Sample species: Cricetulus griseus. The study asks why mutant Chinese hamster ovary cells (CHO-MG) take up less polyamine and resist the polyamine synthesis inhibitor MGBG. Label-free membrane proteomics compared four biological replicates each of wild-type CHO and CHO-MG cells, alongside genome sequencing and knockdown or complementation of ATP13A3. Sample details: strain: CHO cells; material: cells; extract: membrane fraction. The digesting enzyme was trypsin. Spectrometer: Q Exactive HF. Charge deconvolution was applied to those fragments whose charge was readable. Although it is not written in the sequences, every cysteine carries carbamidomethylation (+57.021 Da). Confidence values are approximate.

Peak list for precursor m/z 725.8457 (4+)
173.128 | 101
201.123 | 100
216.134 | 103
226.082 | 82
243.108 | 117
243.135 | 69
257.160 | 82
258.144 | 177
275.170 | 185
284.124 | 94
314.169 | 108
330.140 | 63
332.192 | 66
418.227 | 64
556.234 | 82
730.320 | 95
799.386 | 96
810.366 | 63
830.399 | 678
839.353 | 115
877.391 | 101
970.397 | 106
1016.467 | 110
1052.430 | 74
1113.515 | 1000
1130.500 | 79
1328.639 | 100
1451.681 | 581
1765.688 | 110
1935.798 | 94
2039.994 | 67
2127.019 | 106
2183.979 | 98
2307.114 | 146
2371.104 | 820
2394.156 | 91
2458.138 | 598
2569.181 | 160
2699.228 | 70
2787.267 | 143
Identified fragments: y2 (275.170); y8 (830.399); y10 (1016.467); y11 (1113.515); y13 (1328.639); y19 (2039.994); y20 (2127.019); y22 (2371.104); y23 (2458.138); y26 (2787.267); b2 (201.123); y2-H2O (257.160); y2-NH3 (258.144); y22-CH4SO (2307.114); y24-NH3 (2569.181); a2 (173.128); internal SK (216.134); internal NQ (243.108); internal PGE (284.124); internal SNQ (330.140); internal PGGQTD (556.234)
Proposed peptides:
  LSNQSPM(+15.99)SPEKEVESKPGEPGGQTDQK, probability 90%
Modifications: oxidation on M7; Molecular formula: C119H194N34O48S; Protein match: Trans-Golgi network integral membrane protein 2 (Tgoln2, A0A9J7GGY1); Species: Cricetulus griseus; Stretches of unproven order: N3-Q4, P6-M7, P9-E14, S15-K16, G18-E19, P20-D25, Q26-K27